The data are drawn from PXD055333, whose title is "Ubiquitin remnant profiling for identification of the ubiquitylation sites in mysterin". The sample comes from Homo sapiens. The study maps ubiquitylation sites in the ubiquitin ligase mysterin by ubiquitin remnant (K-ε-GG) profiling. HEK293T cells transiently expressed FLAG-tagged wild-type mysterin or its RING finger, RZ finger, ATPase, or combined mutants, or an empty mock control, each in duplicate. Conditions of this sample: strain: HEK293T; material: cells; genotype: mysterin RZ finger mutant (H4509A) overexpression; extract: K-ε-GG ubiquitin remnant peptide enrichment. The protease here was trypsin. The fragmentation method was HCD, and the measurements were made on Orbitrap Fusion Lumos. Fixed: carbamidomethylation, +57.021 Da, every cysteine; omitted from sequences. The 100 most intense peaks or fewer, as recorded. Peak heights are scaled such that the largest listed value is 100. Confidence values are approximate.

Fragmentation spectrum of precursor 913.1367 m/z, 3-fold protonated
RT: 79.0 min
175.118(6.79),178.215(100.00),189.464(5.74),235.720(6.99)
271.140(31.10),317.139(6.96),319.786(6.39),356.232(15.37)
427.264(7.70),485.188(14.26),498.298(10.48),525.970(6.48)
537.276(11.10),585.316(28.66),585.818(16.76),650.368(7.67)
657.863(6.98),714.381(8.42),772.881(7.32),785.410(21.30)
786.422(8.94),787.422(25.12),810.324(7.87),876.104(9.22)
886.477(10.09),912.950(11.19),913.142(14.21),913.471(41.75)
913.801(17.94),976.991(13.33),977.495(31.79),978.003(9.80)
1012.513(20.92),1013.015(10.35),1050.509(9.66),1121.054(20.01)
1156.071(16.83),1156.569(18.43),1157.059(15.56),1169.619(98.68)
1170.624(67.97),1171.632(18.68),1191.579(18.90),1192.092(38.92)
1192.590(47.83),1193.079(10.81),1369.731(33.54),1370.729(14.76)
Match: LK[+114.0429]AASEAPEEEVSLPWVHLAYQR (99%)
Explained intensity: 52%
Cleavages seen: 12 of 22
From protein: E3 ubiquitin-protein ligase RNF213 (RNF213, Q63HN8)
Position in protein: 3798-3820
Organism: Homo sapiens
Measured neutral mass: 2736.388 Da
Assigned peaks:
175.118 → y1
356.232 → b2
427.264 → b3
485.188 → internal-PEEE
498.298 → b4
537.276 → y4
585.316 → y9^2+
585.818 → y9^2+ 13C
650.368 → y5
714.381 → b6
785.410 → b7
787.422 → y6
886.477 → y7
976.991 → y16^2+
1012.513 → y17^2+
1013.015 → y17^2+ 13C
1156.071 → y20^2+
1156.569 → y20^2+ 13C
1169.619 → y9
1170.624 → y9 13C
1171.632 → y9 13C2
1191.579 → y21^2+
1369.731 → y11
1370.729 → y11 13C